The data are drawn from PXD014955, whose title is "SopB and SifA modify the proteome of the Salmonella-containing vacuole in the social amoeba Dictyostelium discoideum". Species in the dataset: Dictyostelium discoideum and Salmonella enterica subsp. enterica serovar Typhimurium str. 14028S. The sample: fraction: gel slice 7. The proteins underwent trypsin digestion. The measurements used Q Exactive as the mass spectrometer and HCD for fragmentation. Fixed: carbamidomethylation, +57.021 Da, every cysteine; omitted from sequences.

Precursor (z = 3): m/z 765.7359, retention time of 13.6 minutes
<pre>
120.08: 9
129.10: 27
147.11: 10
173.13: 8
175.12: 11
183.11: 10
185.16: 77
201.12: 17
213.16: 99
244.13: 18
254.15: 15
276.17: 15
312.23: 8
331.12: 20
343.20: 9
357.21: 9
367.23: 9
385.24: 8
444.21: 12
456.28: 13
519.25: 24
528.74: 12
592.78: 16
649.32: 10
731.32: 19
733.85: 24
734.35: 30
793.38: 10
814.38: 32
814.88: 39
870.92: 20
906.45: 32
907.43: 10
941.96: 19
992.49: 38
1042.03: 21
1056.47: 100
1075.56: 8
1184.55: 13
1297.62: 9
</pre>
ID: VLVTAAISQDLKPNNPDNETR (very high)
PTMs: none
Calculated mass: 2294.1866 Da
Backbone bonds with an ion: 13 of 20
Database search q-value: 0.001
Protein: Guanine nucleotide-binding protein alpha-5 subunit (gpaE, P34043)
Residues: 79-99
Protein's organism: Dictyostelium discoideum
Fragment ions: 175.12 y1, 276.17 y2, 519.25 y4, 731.32 y6, 1056.47 y9, 528.74 y9++, 1184.55 y10, 592.78 y10++, 649.32 y11++, 814.38 y14++, 870.92 y15++, 906.45 y16++, 941.96 y17++, 992.49 y18++, 1042.03 y19++, 213.16 b2, 312.23 b3, 185.16 a2, 173.13 internal-VT-CO, 183.11 internal-VT-H2O, 201.12 internal-VT, 244.13 internal-TAA, 331.12 internal-SQD, 343.20 internal-VTAA, 357.21 internal-DLK, 385.24 internal-LVTA, 444.21 internal-ISQD, 814.88 y14++ isotope